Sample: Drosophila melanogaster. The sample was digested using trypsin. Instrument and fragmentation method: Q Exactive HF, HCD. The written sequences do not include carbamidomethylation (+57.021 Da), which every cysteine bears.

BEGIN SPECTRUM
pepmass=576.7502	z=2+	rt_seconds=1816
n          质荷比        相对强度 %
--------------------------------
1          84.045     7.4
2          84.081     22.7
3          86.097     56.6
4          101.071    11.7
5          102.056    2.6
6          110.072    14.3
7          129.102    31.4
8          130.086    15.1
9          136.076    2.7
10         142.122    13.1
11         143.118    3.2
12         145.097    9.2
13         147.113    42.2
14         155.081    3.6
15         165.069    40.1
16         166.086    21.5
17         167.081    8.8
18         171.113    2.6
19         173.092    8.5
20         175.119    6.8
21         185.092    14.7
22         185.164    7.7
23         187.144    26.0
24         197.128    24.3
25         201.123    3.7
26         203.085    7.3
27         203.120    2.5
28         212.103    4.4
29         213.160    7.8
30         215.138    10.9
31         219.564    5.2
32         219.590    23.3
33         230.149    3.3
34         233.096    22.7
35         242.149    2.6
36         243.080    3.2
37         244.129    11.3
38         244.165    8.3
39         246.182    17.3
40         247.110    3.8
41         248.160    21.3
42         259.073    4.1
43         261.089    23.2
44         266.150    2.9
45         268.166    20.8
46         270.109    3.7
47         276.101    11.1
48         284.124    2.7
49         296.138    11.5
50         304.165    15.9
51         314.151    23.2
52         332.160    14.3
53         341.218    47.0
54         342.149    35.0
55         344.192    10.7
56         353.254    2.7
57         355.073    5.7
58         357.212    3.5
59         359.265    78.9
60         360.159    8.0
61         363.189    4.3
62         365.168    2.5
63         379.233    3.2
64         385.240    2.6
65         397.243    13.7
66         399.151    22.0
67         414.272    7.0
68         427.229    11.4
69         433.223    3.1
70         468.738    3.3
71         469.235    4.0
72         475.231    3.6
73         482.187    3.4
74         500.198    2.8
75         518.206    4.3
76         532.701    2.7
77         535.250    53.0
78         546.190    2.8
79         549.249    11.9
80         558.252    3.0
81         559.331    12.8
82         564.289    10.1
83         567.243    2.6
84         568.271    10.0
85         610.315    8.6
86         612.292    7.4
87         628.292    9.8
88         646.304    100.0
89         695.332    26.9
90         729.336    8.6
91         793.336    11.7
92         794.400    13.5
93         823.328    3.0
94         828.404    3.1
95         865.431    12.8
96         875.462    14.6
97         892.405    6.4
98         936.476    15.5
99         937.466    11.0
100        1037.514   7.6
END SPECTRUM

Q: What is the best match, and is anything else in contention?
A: EMVM[Oxidation]PGEDTK (99%)

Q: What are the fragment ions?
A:
84.045	imm E-H2O
84.081	imm K-NH3
102.056	a1
129.102	y1-H2O
130.086	y1-NH3
147.113	y1
230.149	y2-H2O
233.096	a2
243.080	b2-H2O
248.160	y2
261.089	b2
284.124	internal PGE
332.160	a3
342.149	b3-H2O
360.159	b3
363.189	y3
399.151	internal PGED
500.198	internal PGEDT
549.249	y5
628.292	y6-H2O
646.304	y6
729.336	y7-CH4SO
793.336	y7
828.404	y8-CH4SO
892.405	y8

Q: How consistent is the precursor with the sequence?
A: Theory gives m/z 576.7492; the error is then +1.7 ppm.

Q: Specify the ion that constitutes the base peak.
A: m/z 646.304: y6, the last 6 residues (PGEDTK), charge 1+.

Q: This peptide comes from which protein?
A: Elongation factor Tu (EfTuM, Q86NS6), residues 419 to 428 (other genes whose proteins hold it: 1).

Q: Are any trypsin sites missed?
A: No.